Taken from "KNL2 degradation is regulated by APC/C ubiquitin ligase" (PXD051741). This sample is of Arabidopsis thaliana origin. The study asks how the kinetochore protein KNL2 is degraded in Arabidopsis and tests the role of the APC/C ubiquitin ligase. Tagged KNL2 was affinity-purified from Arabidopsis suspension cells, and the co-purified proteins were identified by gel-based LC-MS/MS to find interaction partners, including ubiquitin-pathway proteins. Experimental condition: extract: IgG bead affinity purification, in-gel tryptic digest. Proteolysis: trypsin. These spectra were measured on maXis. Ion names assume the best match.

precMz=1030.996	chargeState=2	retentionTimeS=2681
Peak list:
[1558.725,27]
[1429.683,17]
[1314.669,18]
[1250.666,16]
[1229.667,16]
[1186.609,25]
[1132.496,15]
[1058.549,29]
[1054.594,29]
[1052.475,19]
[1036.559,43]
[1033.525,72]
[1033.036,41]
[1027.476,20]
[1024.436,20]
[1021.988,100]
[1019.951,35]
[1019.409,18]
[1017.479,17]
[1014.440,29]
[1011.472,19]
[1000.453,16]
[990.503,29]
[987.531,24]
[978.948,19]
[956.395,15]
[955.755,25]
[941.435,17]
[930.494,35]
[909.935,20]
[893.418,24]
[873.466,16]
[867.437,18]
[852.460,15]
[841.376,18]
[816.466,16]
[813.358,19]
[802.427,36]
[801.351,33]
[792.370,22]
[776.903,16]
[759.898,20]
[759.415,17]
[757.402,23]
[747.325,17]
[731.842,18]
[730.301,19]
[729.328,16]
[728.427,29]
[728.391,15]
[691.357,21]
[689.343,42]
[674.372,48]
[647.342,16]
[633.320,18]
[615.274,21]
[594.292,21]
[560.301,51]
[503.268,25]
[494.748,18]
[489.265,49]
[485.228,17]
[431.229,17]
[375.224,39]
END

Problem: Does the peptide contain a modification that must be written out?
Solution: The answer is no.

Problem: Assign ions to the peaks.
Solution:
* 375.22 = y3
* 489.27 = y4
* 503.27 = b4
* 560.30 = y5
* 615.27 = b5-17
* 689.34 = y6
* 729.33 = b6-18
* 730.30 = b6-17
* 747.33 = b6
* 802.43 = y7
* 909.94 = y15^2
* 930.49 = y8
* 1021.99 = prec-18^2
* 1058.55 = y9
* 1186.61 = y10
* 1314.67 = y11
* 1429.68 = y12
* 1558.73 = y13

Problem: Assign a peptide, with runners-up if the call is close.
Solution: {"QNLFEDQQQQLEANVEK": "confident, 99%"}

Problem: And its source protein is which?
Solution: Probable E3 ubiquitin-protein ligase ARI2 (ARI2, Q84RR2), residues 438 to 454 (not unique: other genes encoding it, 3).

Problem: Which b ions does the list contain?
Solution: b4 and b6.